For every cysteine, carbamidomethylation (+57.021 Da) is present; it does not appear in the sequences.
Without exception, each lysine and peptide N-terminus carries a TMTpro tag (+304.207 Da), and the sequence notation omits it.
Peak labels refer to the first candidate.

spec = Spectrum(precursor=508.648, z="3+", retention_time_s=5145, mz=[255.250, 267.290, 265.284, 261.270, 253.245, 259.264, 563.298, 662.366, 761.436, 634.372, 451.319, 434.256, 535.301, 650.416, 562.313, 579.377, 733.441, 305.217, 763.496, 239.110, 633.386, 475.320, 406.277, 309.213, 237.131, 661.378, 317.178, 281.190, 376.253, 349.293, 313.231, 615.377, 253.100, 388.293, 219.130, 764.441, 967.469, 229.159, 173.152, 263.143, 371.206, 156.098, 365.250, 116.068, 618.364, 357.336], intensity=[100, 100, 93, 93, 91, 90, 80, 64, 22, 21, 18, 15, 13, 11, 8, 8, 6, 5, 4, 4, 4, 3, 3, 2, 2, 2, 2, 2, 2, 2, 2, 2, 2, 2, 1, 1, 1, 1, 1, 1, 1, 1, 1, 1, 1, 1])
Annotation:
- 434.256: b1
- 451.319: y1
- 535.301: a2
- 563.298: b2
- 579.377: y2
- 633.386: y3-NH3
- 634.372: a3
- 650.416: y3
- 662.366: b3
- 733.441: a4
- 761.436: b4
- 763.496: y4
Candidates, best first: {"EEVVIAQK": 0.99}
PTMs: only the fixed ones
Chemical formula: C56[13C]14H120N12[15N]4O20
Calculated monoisotopic mass: 1522.9216 Da
Matched intensity: 30%
Bonds covered: 7 of 7
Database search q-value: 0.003
Termini: one end was not made by the enzyme
Stretches of unproven order: none

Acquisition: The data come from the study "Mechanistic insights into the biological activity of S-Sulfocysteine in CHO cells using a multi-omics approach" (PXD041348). Sample source (organism): Cricetulus griseus. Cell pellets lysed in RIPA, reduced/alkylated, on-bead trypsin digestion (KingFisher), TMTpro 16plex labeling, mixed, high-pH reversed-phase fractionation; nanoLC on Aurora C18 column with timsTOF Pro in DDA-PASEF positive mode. Recorded for this sample: run type: fraction series; strain: CHO-K1 GS; material: cells; extract: tryptic peptides, high pH reversed-phase fraction; fraction: fraction 2. Enzyme: trypsin. Instrument | timsTOF Pro.